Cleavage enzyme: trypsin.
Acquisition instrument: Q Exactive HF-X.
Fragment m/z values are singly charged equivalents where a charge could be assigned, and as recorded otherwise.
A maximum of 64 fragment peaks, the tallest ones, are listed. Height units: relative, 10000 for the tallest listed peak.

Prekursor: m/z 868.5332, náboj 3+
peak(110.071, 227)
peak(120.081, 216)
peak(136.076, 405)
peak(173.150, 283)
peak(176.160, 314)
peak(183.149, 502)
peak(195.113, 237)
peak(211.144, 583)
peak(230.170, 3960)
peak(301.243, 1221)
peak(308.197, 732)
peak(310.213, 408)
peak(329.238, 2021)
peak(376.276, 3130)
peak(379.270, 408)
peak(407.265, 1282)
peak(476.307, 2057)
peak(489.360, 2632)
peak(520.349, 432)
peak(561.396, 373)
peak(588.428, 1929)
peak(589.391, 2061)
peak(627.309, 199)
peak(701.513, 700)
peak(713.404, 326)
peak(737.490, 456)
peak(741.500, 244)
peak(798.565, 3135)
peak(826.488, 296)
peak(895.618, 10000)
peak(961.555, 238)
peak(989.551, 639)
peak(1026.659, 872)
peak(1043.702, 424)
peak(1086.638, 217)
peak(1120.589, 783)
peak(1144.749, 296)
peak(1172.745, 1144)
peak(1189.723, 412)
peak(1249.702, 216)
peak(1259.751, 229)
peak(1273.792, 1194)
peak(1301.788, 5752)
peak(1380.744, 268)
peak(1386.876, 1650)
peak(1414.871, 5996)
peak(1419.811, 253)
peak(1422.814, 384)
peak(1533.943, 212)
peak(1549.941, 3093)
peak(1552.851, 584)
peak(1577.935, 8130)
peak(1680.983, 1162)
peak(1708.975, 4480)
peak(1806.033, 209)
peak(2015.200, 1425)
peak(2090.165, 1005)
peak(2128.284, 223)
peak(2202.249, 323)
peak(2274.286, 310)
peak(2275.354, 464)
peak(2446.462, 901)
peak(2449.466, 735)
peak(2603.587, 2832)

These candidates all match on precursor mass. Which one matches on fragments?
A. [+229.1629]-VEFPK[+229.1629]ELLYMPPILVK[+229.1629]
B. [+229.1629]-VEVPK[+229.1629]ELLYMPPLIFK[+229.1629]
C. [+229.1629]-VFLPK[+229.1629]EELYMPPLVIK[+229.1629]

C = [+229.1629]-VFLPK[+229.1629]EELYMPPLVIK[+229.1629].

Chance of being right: 0.99
Annotation: 120.081: Imm-F; 136.076: Imm-Y; 183.149: internal LP-CO; 195.113: internal PP; 211.144: internal LP; 230.170: intact tag; 301.243: a1; 308.197: internal PPL; 310.213: internal PLV; 329.238: b1; 376.276: y1; 407.265: internal PPLV; 476.307: b2; 489.360: y2; 520.349: internal PPLVI; 561.396: a3; 588.428: y3; 589.391: b3; 701.513: y4; 713.404: internal PK[+229.1629]EE; 798.565: y5; 826.488: internal PK[+229.1629]EEL; 895.618: y6; 989.551: internal PK[+229.1629]EELY; 1026.659: y7; 1043.702: b5; 1144.749: a6; 1172.745: b6; 1189.723: y8; 1273.792: a7; 1301.788: b7; 1386.876: a8; 1414.871: b8; 1549.941: a9; 1577.935: b9; 1680.983: a10; 1708.975: b10; 1806.033: b11; 2015.200: y13; 2128.284: y14; 2275.354: y15; 2603.587: precursor